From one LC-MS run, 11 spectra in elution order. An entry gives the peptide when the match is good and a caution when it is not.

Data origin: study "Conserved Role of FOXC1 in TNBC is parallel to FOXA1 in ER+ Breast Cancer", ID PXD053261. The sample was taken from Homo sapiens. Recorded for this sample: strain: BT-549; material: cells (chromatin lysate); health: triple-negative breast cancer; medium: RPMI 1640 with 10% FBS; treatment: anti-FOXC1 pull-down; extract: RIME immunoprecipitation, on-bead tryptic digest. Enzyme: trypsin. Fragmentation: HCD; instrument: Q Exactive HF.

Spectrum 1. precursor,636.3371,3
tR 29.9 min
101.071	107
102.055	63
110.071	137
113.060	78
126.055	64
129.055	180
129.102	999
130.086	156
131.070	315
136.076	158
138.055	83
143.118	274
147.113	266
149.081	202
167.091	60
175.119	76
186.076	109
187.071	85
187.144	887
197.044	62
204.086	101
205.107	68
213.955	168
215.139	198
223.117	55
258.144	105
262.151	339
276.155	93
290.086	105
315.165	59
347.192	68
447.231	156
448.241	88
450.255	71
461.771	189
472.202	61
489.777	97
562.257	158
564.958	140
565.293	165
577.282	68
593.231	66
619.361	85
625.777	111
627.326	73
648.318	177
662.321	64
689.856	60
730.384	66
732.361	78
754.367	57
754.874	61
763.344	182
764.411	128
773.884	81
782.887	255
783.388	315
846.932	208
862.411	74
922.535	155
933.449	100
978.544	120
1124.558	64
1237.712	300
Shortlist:
1) TLKGETTTK[Methyl]AVDAETAEK | likely
2) TLKGE[Methyl]TTTKAVDAETAEK | unlikely
The doubt is over which residue is modified.
Identified fragments (best match):
ion	m/z
y1 +K	147.113
y2 +E	276.155
y3 +A	347.192
y4 +T	448.241
y5 +E	577.282
y6 +A	648.318
y7 +D	763.344
y8 +V	862.411
y9 +A	933.449
y13++	689.856
y15++ +GE	782.887
y16++ +K	846.932
y16+++	564.958
b2 +TL	215.139
b14++	730.384
y1-H2O	129.102
y1-NH3	130.086
y2-H2O	258.144
y15-H2O++	773.884
a2	187.144
internal KGE	315.165
Imm-E	102.055
y16+++ isotope	565.293
y15++ isotope	783.388

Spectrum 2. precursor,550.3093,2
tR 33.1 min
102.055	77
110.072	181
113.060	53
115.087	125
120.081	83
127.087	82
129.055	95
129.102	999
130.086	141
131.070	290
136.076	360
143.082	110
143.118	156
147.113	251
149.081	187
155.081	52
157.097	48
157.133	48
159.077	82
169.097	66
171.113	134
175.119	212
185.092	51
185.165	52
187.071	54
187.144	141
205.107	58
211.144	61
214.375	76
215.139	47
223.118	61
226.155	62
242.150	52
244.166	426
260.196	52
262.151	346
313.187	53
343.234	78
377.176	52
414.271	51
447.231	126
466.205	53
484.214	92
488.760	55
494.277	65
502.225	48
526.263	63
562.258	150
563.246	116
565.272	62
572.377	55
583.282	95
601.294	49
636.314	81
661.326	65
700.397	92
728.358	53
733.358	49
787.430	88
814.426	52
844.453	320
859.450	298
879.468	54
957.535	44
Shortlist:
1) AALGSGSAAAVPK | confident
Molecular formula: C47H82N14O16
Mass error: +0.7 ppm
Bonds covered: 8 of 12
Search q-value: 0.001
Identified fragments:
ion	m/z
y1 +K	147.113
y2 +P	244.166
y3 +V	343.234
y4 +A	414.271
y8	700.397
y9 +S	787.430
y10 +G	844.453
y11 +L	957.535
b2 +AA	143.082
b4 +LG	313.187
y1-H2O	129.102
y1-NH3	130.086
y2-H2O	226.155
b7-H2O	526.263
a2	115.087
internal ALG	242.150

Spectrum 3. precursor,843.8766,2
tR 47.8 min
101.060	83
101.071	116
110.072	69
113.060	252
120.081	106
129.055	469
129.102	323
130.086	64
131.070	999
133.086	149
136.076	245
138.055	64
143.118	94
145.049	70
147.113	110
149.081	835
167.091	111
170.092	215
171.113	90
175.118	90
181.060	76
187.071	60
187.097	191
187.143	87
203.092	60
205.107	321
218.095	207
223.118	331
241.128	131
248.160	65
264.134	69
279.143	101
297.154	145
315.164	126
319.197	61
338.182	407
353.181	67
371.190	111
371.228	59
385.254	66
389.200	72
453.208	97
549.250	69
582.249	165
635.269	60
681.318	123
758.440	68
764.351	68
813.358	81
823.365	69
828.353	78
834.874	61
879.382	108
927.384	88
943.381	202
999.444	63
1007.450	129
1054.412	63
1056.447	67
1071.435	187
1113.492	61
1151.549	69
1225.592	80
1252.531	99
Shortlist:
1) ELKNMQDM[Oxidation]VEDYR | confident
Molecular formula: C69H111N19O26S2
Mass error: -0.2 ppm
Bonds covered: 9 of 12
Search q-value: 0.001
Identified fragments:
ion	m/z
y1 +R	175.118
y2 +Y	338.182
y3 +D	453.208
y4 +E	582.249
y5 +V	681.318
y6 +M[Oxidation]	828.353
y7 +D	943.381
y8 +Q	1071.435
b3 +ELK	371.228
y6-CH4SO	764.351
y7-CH4SO	879.382
y8-NH3	1054.412
y10-CH4SO	1252.531
precursor-H2O++	834.874
Imm-Q	101.071
Imm-Y	136.076

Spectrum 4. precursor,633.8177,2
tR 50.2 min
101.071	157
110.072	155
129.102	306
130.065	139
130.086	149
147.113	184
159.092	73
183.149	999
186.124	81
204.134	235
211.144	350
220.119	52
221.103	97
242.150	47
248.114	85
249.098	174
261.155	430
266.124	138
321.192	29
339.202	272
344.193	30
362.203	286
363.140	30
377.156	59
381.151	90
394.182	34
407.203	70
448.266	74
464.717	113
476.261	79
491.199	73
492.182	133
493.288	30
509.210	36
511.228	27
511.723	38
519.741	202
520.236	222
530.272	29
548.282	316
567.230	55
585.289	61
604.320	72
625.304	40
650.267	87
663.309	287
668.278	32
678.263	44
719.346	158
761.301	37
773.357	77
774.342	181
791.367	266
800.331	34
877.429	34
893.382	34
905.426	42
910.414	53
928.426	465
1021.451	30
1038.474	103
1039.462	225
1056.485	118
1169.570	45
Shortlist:
1) FMRVQNEGTGK | unlikely
2) AEHLESPQ[Deamidated]LGGK | unlikely
The fragments do not clearly separate these candidates.
Identified fragments (best match):
ion	m/z
y1 +K	147.113
y2 +G	204.134
y4 +GT	362.203
b7	905.426
y1-H2O	129.102
y1-NH3	130.086
y2-H2O	186.124
y4-H2O	344.193
a7	877.429
precursor-NH3++	625.304
Imm-Q	101.071

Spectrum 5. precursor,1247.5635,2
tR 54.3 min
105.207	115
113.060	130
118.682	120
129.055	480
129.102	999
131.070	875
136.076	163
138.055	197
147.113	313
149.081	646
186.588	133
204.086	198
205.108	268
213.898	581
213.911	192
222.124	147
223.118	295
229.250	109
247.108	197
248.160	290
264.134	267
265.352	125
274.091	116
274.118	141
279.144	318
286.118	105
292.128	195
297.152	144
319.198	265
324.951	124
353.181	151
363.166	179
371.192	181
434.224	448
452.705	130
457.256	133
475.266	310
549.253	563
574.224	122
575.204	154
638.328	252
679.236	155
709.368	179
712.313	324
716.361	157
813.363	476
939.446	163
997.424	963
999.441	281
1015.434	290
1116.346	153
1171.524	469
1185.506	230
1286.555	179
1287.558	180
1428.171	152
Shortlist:
1) AFKQYANDNGVDGVW[Oxidation]TYDDATK | likely
Identified fragments:
ion	m/z
y1 +K	147.113
y2 +T	248.160
y3 +A	319.198
y4 +D	434.224
y5 +D	549.253
y6 +Y	712.313
y7 +T	813.363
y8 +W[Oxidation]	1015.434
y10 +GV	1171.524
y11 +D	1286.555
b4	475.266
b5 +Y	638.328
b6 +A	709.368
y1-H2O	129.102
y8-H2O	997.424
b4-H2O	457.256
internal QYA	363.166
internal VDGV	371.192
Imm-Y	136.076
y11 isotope	1287.558

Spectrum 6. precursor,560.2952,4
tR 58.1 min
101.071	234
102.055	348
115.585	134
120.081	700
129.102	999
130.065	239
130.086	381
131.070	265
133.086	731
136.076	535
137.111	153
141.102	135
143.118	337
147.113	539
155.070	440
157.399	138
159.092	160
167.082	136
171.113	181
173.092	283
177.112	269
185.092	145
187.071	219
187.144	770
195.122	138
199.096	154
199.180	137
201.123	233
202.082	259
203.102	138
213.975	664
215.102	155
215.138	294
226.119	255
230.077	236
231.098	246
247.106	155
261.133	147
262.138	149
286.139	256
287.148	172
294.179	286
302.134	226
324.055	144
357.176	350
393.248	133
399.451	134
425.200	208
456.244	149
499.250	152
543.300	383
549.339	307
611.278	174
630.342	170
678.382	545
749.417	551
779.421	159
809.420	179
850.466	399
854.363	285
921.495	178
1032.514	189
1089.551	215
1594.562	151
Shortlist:
1) TLKGETTTEAVDAATAEK[Formyl]VFK | probable
Molecular formula: C97H160N24O36
Mass error: +4.0 ppm
Bonds covered: 11 of 20
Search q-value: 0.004
Identified fragments:
ion	m/z
y1 +K	147.113
y2 +F	294.179
y3 +V	393.248
y4 +K[Formyl]	549.339
y5 +E	678.382
y6 +A	749.417
y7 +T	850.466
y8 +A	921.495
b2 +TL	215.138
b6	630.342
b10	1032.514
y1-H2O	129.102
y1-NH3	130.086
y10-H2O	1089.551
a2	187.144
internal AVD	286.139
internal TEA	302.134
internal AEK[Formyl]	357.176
internal AEK[Formyl]V	456.244
Imm-E	102.055
Imm-F	120.081

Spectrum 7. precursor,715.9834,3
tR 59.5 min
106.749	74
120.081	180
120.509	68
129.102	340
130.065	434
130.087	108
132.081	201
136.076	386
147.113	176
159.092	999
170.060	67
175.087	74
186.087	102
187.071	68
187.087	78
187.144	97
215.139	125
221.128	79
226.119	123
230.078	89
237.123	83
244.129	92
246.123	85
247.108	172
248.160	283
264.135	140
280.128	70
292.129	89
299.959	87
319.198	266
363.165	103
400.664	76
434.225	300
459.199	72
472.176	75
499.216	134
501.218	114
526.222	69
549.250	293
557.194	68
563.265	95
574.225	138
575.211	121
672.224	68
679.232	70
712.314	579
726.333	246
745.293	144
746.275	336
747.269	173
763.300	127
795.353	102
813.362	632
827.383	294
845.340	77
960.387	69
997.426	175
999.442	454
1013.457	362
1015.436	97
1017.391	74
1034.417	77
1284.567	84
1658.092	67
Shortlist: unassigned

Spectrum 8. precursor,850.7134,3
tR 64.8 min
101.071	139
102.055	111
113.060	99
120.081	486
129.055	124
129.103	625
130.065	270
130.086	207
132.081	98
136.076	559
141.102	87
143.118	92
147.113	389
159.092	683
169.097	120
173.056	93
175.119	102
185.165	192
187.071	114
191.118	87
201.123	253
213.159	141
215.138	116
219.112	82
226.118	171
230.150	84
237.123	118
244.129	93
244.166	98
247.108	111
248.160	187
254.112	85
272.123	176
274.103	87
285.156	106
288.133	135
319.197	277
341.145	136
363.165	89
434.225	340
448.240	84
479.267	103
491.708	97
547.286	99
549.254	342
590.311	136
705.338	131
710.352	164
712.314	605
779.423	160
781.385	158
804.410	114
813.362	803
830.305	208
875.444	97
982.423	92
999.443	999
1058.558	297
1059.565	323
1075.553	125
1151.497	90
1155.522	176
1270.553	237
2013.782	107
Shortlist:
1) AFK[Lactyl]QYANDNGVDGVWTYDDATK | likely
Identified fragments:
ion	m/z
y1 +K	147.113
y2 +T	248.160
y3 +A	319.197
y4 +D	434.225
y5 +D	549.254
y6 +Y	712.314
y7 +T	813.362
y8 +W	999.443
y10 +GV	1155.522
y11 +D	1270.553
b2 +AF	219.112
b4 +K[Lactyl]Q	547.286
b5 +Y	710.352
b6 +A	781.385
y1-H2O	129.103
y1-NH3	130.086
y2-H2O	230.150
y8-NH3	982.423
y8-NH3++	491.708
a2	191.118
internal DG	173.056
internal DA	187.071
internal GVD	272.123
internal WT	288.133
internal QYA	363.165
Imm-Q	101.071
Imm-F	120.081
Imm-Y	136.076
Imm-W	159.092

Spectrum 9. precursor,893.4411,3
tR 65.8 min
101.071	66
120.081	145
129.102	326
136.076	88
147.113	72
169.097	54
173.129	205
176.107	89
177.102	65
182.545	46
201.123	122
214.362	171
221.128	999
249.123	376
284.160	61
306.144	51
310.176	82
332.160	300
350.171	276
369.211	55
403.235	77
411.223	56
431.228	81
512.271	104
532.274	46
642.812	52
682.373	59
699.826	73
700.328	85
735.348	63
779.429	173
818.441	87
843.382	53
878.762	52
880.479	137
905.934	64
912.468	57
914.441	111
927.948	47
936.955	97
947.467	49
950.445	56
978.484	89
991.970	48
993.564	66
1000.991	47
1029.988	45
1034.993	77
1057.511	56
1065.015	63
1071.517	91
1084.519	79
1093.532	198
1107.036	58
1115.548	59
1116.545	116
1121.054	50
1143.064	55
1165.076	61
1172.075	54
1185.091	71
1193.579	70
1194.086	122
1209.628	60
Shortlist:
1) TFTVTEKPEVIDASELTPAVTTYK with a calcium ion in place of two protons (+37.947 Da); the site is not settled | probable
Identified fragments:
ion	m/z
y1 +K	147.113
y2 +Y	310.176
y3 +T	411.223
y4 +T	512.271
y6 +AV	682.373
y7 +P	779.429
y8 +T	880.479
y9 +L	993.564
y11 +SE	1209.628
y19++	1065.015
y20++ +T	1115.548
y21++ +V	1165.076
b2 +TF	249.123
b3 +T	350.171
b12++	699.826
b13++ +A	735.348
b15++ +SE	843.382
b17++ +LT	950.445
y1-H2O	129.102
y20-NH3++	1107.036
b3-H2O	332.160
b4-H2O	431.228
b5-H2O	532.274
a2	221.128
internal PA	169.097
internal TV-CO	173.129
internal TV	201.123
internal TPAV	369.211
Imm-F	120.081
Imm-Y	136.076
b12++ isotope	700.328

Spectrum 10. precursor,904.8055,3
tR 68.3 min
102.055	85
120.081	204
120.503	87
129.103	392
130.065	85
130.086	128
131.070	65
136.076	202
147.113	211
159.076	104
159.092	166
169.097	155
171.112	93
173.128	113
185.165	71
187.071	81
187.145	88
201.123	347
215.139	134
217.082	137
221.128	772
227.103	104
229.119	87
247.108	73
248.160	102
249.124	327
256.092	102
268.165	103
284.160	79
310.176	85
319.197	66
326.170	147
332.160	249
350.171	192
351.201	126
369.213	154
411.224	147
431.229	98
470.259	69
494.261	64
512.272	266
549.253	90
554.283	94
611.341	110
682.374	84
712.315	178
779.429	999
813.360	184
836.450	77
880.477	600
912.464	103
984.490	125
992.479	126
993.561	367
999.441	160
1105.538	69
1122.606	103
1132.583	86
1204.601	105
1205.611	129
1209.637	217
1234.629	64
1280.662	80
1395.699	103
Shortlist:
1) TFTVTEK[Lactyl]PEVIDASELTPAVTTYK | possible
Identified fragments:
ion	m/z
y1 +K	147.113
y2 +Y	310.176
y3 +T	411.224
y4 +T	512.272
y5 +V	611.341
y6 +A	682.374
y7 +P	779.429
y8 +T	880.477
y9 +L	993.561
y10 +E	1122.606
y11 +S	1209.637
y12 +A	1280.662
y13 +D	1395.699
y20++	1132.583
b2 +TF	249.124
b3 +T	350.171
b9	1105.538
b10 +V	1204.601
y1-H2O	129.103
y1-NH3	130.086
y4-H2O	494.261
b3-H2O	332.160
b4-H2O	431.229
a2	221.128
internal AS	159.076
internal PA	169.097
internal AV	171.112
internal TV-CO	173.128
internal DA	187.071
internal LT-CO	187.145
internal TV	201.123
internal LT	215.139
internal SE	217.082
internal PE	227.103
internal EV	229.119
internal PAV	268.165
internal PEV	326.170
internal TPAV	369.213
internal PAVTT	470.259
internal PEVID	554.283
Imm-E	102.055
Imm-F	120.081
Imm-Y	136.076
b10 isotope	1205.611

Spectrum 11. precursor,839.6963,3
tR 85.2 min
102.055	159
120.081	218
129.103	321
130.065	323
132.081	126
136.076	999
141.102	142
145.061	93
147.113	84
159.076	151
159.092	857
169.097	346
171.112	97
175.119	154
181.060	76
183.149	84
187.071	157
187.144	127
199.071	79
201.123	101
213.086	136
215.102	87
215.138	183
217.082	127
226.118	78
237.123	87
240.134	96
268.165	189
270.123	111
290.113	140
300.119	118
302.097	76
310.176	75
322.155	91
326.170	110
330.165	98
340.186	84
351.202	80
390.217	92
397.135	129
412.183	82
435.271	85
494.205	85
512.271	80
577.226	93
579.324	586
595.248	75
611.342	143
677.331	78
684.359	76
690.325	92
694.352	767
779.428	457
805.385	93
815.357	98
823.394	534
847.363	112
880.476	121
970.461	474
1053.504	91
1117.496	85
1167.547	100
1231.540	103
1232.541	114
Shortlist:
1) GSYWTLDPDSYNM[Oxidation]FEN[Deamidated]GSFLR at M+1 | likely
Identified fragments:
ion	m/z
y1 +R	175.119
y3 +FL	435.271
y5 +GS	579.324
y6 +N[Deamidated]	694.352
y7 +E	823.394
y8 +F	970.461
y9 +M[Oxidation]	1117.496
y10 +N	1231.540
y14++	847.363
b2 +GS	145.061
b4 +YW	494.205
b5 +T	595.248
y6-NH3	677.331
y7-H2O	805.385
y9-CH4SO	1053.504
y10-CH4SO	1167.547
y14-CH4SO++	815.357
b3-H2O	290.113
b6-H2O	690.325
internal TL-CO	187.144
internal DP	213.086
internal TL	215.138
internal PDS	300.119
internal EN[Deamidated]G	302.097
internal LDP	326.170
internal TLD	330.165
internal PDSYN	577.226
Imm-E	102.055
Imm-F	120.081
Imm-Y	136.076
Imm-W	159.092
y10 isotope	1232.541